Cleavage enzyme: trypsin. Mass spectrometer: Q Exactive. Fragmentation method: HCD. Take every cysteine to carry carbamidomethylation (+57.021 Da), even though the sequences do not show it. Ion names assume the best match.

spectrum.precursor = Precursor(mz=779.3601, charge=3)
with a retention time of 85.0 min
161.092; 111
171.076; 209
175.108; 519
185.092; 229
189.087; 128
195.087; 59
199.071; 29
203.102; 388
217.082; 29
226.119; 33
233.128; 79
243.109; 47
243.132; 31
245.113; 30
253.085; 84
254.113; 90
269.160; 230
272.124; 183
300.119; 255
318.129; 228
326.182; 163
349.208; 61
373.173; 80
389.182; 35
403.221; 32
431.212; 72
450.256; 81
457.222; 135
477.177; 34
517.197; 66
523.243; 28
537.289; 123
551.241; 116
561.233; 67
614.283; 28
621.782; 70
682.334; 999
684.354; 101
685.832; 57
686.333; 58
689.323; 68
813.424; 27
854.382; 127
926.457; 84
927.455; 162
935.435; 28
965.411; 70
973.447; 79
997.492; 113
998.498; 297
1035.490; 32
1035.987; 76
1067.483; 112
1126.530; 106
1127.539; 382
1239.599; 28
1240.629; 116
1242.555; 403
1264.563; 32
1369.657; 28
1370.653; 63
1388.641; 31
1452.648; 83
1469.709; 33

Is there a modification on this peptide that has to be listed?
Yes, specifically oxidation on M8.

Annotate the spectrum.
internal-TS-CO (161.09), internal-TS-H2O (171.08), a2+ (175.11), b2-H2O+ (185.09), internal-TS (189.09), internal-GH (195.09), b2+ (203.10), internal-PQ (226.12), internal-NQ (243.11), y2+ (269.16), b3-H2O+ (272.12), y3+ (326.18), b4-H2O+ (373.17), internal-PYQ (389.18), y4+ (457.22), internal-SNQM(+15.99) (477.18), internal-PQMGH (551.24), internal-PYQGD (561.23), y11++ (621.78), y6+ (682.33), y12++ (685.83), y12++ iso1 (686.33), y8+ (854.38), y9-NH3+ (965.41), y17++ (973.45), y19-CH4SO++ (1035.49), y19-CH4SO++ iso1 (1035.99), y19++ (1067.48), y11+ (1242.56), y12+ (1370.65), y13+ (1469.71)

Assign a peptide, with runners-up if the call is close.
TTSTSNQM(+15.99)VKPYQGDPQMGHL
ID confidence: almost certain